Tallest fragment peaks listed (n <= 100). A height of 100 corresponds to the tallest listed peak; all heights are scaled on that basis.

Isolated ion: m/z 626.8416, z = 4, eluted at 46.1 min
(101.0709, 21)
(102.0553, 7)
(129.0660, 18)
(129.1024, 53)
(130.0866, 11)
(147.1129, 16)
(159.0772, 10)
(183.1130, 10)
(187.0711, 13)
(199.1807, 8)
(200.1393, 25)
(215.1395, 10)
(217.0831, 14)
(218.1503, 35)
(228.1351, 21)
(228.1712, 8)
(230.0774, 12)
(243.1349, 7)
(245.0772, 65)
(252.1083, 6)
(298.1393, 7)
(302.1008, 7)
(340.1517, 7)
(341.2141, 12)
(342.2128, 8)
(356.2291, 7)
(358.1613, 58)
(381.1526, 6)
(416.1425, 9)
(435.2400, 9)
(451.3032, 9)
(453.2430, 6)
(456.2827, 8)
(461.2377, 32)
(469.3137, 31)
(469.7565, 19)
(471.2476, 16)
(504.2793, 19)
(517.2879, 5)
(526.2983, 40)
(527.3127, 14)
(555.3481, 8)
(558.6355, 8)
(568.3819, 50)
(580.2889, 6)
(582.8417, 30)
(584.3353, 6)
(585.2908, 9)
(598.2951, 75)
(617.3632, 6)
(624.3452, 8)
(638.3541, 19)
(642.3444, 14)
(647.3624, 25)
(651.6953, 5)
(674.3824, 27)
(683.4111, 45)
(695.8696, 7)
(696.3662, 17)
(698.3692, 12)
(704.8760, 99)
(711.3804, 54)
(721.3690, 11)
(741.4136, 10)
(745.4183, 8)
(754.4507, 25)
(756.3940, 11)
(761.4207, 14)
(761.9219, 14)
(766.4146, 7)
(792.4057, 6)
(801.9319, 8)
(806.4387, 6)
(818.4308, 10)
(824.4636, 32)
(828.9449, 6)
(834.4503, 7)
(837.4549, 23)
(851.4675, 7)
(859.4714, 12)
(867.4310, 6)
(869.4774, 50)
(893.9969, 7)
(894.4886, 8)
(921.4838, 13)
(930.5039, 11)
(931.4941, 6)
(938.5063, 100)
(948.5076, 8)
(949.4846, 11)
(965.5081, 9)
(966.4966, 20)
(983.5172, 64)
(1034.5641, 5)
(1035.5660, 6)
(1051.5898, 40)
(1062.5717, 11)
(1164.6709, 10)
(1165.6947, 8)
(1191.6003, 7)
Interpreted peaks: y1 = 147.11; y2 = 218.15; y4 = 461.24; y5 = 598.30; y6 = 711.38; y7 = 824.46; y8 = 938.51; y8 2+ = 469.76; y9 = 1051.59; y9 2+ = 526.30; y10 = 1164.67; y10 2+ = 582.84; y11 2+ = 647.36; y12 2+ = 704.88; y13 2+ = 761.42; b2 = 129.07; b3 = 228.14; b4 = 356.23; b5 = 469.31; b6 = 568.38; b7 = 683.41; b8 = 754.45; b9 = 869.48; b9 2+ = 435.24; b10 = 983.52; y1-H2O = 129.10; y1-NH3 = 130.09; y5-H2O = 580.29; y8-NH3 = 921.48; y9-NH3 = 1034.56; y11-H2O 2+ = 638.35; y12-H2O 2+ = 695.87; y12-NH3 2+ = 696.37; b5-H2O = 451.30; b9-H2O = 851.47; b10-H2O = 965.51; b10-NH3 = 966.50; a2 = 101.07; a3 = 200.14; internal DA-CO = 159.08; internal DA = 187.07; internal EL-CO = 215.14; internal DE-CO = 217.08; internal VK = 228.17; internal DN = 230.08; internal EL = 243.13; internal DE = 245.08; internal HN = 252.11; internal DAD = 302.10; internal IDE-H2O = 340.15; internal IDE = 358.16; internal HNE = 381.15; internal DADN = 416.14; internal KLVD = 456.28; internal IDEL = 471.25; imm E = 102.06; y13 2+ isotope = 761.92; y9-NH3 isotope = 1035.57
Interpretation: GAVKLVDADNIDELINLLHNEAK 0.99
Molecular formula: C109H182N30O37; Calculated mass: 2503.3282 Da; Precursor mass error: +3.6 ppm; Explained intensity: 78%; Bonds covered: 20 of 22; Source protein: Electron transfer flavoprotein subunit beta (Celly_1955, F0RD76); Residues: 224-246; Taxon: Cellulophaga lytica; Residues the ladder does not order: G1-A2, N20-E21

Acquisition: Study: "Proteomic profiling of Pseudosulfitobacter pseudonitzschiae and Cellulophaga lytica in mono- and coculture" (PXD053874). Organisms in this study: Cellulophaga lytica and Pseudosulfitobacter pseudonitzschiae. Experimental condition: material: cells from agar colonies; medium: RMAR agar (1.2% agar). Digestion of the proteins employed trypsin. Instrument used: Orbitrap Exploris 480. Fragmentation used: HCD.